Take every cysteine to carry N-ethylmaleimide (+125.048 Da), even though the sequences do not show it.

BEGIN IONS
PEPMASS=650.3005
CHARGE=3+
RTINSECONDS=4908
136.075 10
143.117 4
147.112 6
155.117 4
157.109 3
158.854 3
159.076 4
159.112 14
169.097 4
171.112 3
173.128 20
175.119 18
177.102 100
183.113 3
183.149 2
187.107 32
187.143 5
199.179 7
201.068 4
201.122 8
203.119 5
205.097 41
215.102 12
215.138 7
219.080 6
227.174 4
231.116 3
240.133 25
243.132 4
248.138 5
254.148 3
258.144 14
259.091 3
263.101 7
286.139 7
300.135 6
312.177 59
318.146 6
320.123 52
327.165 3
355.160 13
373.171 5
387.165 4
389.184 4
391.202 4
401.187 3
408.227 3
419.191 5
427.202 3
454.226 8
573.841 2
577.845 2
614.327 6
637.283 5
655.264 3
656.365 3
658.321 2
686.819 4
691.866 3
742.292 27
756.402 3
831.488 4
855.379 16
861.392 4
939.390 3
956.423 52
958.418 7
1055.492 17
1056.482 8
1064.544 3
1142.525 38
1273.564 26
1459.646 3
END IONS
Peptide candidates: {"GFDVASVMSVTLSCDHR": "99%"}
Modified residues: only the fixed ones
Calculated monoisotopic mass: 1947.8819 Da
Mass error: -1.1 ppm
Explained intensity: 83%
Cleavages seen: 14 of 16
Precursor neutral mass: 1947.880 Da
Residues whose order the peaks leave open: G1-F2, A5-S6
What each peak is: 177.102: a(2); 312.177: y(2); 956.423: y(7); 320.123: b(3); 205.097: b(2); 1142.525: y(9); 187.107: SV internal; 742.292: y(5); 1273.564: y(10); 240.133: VAS-H2O internal; 173.128: VT-CO internal; 175.119: y(1); 1055.492: y(8); 855.379: y(6); 159.112: SV-CO internal; 258.144: VAS internal; 215.102: DV internal; 201.122: VT internal; 263.101: FD internal; 215.138: TL internal; 286.139: DVA internal; 318.146: SVM internal; 219.080: MS internal; 300.135: SVM-H2O internal; 203.119: VM-CO internal; 187.143: TL-CO internal; 419.191: b(4); 373.171: DVAS internal; 637.283: y(10)++; 389.184: ASVM internal; 201.068: MS-H2O internal; 169.097: SV-H2O internal; 159.076: AS internal; 143.117: VA-CO internal; 686.819: y(11)++; 183.113: VT-H2O internal; 157.109: y(1)-H2O; 171.112: VA internal; 655.264: y(4); 231.116: VM internal; 939.390: y(7)-NH3; 427.202: y(3); 658.321: b(7)-H2O

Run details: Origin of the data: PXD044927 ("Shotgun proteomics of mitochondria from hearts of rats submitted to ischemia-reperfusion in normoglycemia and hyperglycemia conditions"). Biological source: Rattus norvegicus. Experimental condition: material: cardiac mitochondria; treatment: ex vivo ischemia-reperfusion; medium: hyperglycemic Krebs-Henseleit buffer. Cleaved with trypsin. MS instrument: Q Exactive HF.